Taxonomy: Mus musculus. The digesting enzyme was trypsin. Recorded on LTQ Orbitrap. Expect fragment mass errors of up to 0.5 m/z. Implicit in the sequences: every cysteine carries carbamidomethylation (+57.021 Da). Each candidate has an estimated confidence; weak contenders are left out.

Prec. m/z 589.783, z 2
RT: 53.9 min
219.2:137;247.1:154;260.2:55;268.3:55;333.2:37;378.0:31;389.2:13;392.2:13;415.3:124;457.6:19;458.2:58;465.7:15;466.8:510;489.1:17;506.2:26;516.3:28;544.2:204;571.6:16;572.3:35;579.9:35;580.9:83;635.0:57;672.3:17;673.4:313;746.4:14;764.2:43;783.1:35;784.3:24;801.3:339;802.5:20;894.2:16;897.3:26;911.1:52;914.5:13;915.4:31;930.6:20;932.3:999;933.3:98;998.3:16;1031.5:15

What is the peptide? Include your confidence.
FVMQEEFSR[+6.0201]
Match confidence: 0.99

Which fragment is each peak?
y7 932.3; y7^2 466.8; y6 801.3; y5 673.4; y4 544.2; b2 247.1; a2 219.2; y3 415.3; y7 isotope 933.3; parent-H2O^2 580.9; y2 268.3; b7 911.1; b6 764.2; b3 378.0; y7-NH3 915.4; y8^2 516.3; b4 506.2

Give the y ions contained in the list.
y2, y3, y4, y5, y6, y7 and y8.

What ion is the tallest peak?
The peak at m/z 932.3 is y7: the last 7 residues (MQEEFSR), charge 1+.

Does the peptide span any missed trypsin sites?
There are none.